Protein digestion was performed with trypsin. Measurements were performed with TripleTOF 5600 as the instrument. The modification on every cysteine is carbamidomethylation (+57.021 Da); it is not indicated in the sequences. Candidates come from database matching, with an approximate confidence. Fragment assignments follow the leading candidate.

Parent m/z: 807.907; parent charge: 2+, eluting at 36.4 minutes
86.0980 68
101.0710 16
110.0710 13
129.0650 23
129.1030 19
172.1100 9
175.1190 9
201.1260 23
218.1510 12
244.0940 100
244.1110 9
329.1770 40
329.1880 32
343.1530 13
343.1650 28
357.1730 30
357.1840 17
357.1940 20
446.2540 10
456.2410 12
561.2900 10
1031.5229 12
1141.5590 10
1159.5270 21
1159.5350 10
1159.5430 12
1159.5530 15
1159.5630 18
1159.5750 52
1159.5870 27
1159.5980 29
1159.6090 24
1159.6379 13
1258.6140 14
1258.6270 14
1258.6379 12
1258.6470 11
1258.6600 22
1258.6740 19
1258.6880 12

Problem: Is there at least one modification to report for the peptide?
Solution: No, none.

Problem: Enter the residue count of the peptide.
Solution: Peptide length = 16 residues.

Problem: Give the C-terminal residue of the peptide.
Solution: That is lysine (K).

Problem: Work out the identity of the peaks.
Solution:
218.1510: y(2) +AK
446.2540: y(4) +EV
561.2900: y(5) +D
1031.5229: y(9)
1159.5870: y(11) +GA
1258.6470: y(12) +V
129.0650: b(2) +GA
244.0940: b(3) +D
357.1730: b(4) +I
456.2410: b(5) +V
129.1030: y(1)-H2O
201.1260: y(2)-NH3
1141.5590: y(11)-H2O
101.0710: a(2)
86.0980: imm L/I

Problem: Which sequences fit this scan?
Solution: GADIVGADELIDEVAK, 99%

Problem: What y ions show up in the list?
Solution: y2, y4, y5, y9, y11 and y12.

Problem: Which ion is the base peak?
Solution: Peak m/z 244.0940 -> b(3): the first 3 residues (GAD), charge 1+.